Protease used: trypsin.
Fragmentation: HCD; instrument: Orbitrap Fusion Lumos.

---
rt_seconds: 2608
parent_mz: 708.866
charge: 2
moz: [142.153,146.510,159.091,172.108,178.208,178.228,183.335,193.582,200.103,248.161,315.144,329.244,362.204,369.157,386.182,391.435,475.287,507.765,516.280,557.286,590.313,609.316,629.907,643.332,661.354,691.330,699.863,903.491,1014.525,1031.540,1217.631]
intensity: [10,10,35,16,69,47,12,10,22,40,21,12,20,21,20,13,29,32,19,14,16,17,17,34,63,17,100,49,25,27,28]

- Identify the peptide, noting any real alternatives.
  QAWQK[GG]ADINTK
Match confidence: 99%

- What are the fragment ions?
  159.091 immonium W, 172.108 a2, 200.103 b2, 248.161 y2, 315.144 int WQ, 362.204 y3, 369.157 b3-NH3, 386.182 b3, 475.287 y4, 507.765 y8-NH3++, 516.280 y8++, 557.286 int WQK[GG], 590.313 y5, 609.316 y9++, 643.332 y6-H2O, 661.354 y6, 699.863 precursor-H2O++, 903.491 y7, 1014.525 y8-NH3, 1031.540 y8, 1217.631 y9

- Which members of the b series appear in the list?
  b2 and b3.

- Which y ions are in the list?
  y2, y3, y4, y5, y6, y7, y8 and y9.

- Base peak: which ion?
  Assignment for m/z 699.863: precursor-H2O++, i.e. the whole peptide after loss of water.

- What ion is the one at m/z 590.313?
  For m/z 590.313, the assignment is y5: the last 5 residues (DINTK), charge 1+.